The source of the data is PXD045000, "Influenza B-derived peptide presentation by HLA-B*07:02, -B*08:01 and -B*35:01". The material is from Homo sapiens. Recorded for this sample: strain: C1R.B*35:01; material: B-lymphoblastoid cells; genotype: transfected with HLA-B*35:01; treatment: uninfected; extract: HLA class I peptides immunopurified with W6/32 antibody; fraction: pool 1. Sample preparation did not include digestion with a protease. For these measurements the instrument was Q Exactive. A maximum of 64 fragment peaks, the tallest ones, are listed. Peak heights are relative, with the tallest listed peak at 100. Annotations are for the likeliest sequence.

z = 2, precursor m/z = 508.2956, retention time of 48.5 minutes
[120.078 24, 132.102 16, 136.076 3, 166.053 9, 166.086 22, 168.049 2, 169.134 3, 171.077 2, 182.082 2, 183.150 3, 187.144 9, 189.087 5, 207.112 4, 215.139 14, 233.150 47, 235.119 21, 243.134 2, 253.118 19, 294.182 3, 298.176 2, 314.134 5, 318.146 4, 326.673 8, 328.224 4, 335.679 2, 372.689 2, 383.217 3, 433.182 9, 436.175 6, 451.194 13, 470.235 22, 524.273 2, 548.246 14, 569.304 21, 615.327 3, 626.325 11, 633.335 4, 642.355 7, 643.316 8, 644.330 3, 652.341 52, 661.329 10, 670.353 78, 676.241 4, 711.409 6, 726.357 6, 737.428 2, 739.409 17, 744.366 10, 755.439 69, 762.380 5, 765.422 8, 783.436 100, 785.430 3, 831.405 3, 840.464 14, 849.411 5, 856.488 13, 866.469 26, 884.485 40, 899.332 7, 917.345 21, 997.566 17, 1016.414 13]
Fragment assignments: y_1 132.102 | y_2 233.150 | b_4 470.235 | b_5 569.304 | b_6 670.353 | b_6++ 335.679 | b_7 783.436 | b_8 884.485 | y_2-H2O 215.139 | y_3-H2O 328.224 | b_6-H2O 652.341 | b_6-H2O++ 326.673 | b_7-H2O 765.422 | b_7-H2O++ 383.217 | b_8-H2O 866.469 | a_6 642.355 | a_7 755.439 | a_8 856.488 | internal PTD 314.134
Assignment: RPTDVTLTL, probability 0.99
PTMs: none
Chemical formula: C44H78N12O15
Theoretical neutral mass: 1014.5710 Da
Mass error: +5.6 ppm
Explained intensity: 60%
Backbone bonds with an ion: 5 of 8
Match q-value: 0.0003
Protein match: Multiple C2 and transmembrane domain-containing protein 1 (MCTP1, Q6DN14)
Protein positions: 354-362
Organism: Homo sapiens